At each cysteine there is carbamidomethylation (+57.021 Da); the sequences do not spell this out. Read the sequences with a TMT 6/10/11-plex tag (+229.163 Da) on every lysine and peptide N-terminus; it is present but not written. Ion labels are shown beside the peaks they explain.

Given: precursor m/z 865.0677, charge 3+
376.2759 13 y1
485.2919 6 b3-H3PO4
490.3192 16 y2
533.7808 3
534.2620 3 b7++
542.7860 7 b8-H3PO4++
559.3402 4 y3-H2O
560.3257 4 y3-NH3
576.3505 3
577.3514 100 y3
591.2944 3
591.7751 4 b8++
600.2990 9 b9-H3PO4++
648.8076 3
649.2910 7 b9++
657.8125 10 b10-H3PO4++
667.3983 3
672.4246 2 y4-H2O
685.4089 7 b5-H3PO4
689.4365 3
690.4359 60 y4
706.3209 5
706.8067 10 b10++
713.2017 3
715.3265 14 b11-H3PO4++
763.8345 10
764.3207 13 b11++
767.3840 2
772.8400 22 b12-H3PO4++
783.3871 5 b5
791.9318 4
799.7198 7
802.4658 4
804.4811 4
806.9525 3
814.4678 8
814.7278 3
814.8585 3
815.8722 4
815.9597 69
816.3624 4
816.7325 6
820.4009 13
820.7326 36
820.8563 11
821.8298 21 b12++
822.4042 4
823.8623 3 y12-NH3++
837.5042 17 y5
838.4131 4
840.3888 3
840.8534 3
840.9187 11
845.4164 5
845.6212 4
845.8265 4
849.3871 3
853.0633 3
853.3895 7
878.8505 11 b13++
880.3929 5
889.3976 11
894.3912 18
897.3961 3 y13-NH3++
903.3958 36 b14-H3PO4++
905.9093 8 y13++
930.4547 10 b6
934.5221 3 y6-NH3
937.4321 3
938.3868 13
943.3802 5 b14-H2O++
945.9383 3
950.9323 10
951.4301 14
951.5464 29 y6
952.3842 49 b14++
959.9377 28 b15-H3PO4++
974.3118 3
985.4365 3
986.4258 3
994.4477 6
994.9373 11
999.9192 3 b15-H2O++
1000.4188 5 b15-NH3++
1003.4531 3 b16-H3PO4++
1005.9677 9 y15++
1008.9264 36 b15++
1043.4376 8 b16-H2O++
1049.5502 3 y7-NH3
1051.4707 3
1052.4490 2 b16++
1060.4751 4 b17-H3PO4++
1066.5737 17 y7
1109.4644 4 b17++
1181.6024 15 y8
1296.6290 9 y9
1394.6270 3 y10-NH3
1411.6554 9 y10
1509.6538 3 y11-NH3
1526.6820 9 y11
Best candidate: VSS[+79.9663]SLFHDDDDDNFISNK
Assignment confidence: leaning, 70%
Next best: VS[+79.9663]SSLFHDDDDDNFISNK [doubtful, 20%]; VSSS[+79.9663]LFHDDDDDNFISNK [doubtful, 5%]
Protein: Replication factor C subunit 1 (PF3D7_0219600, O96271) | Protein's organism: Plasmodium falciparum

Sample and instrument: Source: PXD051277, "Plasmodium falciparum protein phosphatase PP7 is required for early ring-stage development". The biological material was derived from Plasmodium falciparum 3D7. Digestion protease: trypsin. Instrument used: Orbitrap Eclipse. Fragmentation used: CID.